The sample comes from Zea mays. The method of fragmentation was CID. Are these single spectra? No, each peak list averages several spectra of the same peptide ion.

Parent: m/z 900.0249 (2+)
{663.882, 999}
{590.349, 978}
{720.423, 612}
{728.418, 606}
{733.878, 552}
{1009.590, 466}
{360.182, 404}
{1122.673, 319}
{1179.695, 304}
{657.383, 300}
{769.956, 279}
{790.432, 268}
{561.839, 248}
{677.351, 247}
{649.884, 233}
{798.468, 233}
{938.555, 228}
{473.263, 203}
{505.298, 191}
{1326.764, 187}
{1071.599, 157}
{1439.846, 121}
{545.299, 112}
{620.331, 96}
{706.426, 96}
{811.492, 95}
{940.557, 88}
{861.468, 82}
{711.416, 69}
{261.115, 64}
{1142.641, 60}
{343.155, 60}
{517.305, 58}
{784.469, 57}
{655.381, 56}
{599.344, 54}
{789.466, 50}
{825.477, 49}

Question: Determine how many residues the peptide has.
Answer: 19 amino acid residues.

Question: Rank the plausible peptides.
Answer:
#1 KGSLGTIAPIAIGFIVGAN	confident, 99%

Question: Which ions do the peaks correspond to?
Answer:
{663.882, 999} b14++
{590.349, 978} b13++
{720.423, 612} b15++
{728.418, 606} b8
{733.878, 552} unassigned
{1009.590, 466} b11
{360.182, 404} y4
{1122.673, 319} b12
{1179.695, 304} b13
{657.383, 300} b7
{769.956, 279} b16++
{790.432, 268} y8
{561.839, 248} b12++
{677.351, 247} y7
{649.884, 233} unassigned
{798.468, 233} b17++
{938.555, 228} b10
{473.263, 203} y5
{505.298, 191} b11++
{1326.764, 187} b14
{1071.599, 157} y11
{1439.846, 121} b15
{545.299, 112} unassigned
{620.331, 96} y6
{706.426, 96} unassigned
{811.492, 95} unassigned
{940.557, 88} unassigned
{861.468, 82} y9
{711.416, 69} unassigned
{261.115, 64} y3
{1142.641, 60} y12
{343.155, 60} y4-NH3
{517.305, 58} unassigned
{784.469, 57} unassigned
{655.381, 56} unassigned
{599.344, 54} internal PIAIGF
{789.466, 50} b17-H2O++
{825.477, 49} b9